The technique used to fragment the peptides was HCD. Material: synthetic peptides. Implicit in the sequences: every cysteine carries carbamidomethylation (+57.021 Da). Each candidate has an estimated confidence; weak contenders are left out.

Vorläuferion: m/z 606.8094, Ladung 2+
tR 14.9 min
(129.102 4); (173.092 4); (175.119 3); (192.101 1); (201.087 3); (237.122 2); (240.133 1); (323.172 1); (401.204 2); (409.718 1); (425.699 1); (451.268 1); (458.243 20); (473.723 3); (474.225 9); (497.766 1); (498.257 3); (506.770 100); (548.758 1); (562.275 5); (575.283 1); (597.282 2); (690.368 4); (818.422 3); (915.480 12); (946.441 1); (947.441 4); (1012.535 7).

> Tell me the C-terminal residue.
Arginine [R].

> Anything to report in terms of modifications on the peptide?
Negative.

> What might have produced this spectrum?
{"AEPPQKSNWR": 0.99}

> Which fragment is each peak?
173.09 a(2)+
175.12 y(1)+
201.09 b(2)+
323.17 PPQ internal
401.20 y(6)-NH3++
409.72 y(6)++
451.27 PPQK internal
458.24 y(7)++
497.77 y(8)-H2O++
498.26 y(8)-NH3++
506.77 y(8)++
562.28 y(4)+
690.37 y(5)+
818.42 y(6)+
915.48 y(7)+
1012.54 y(8)+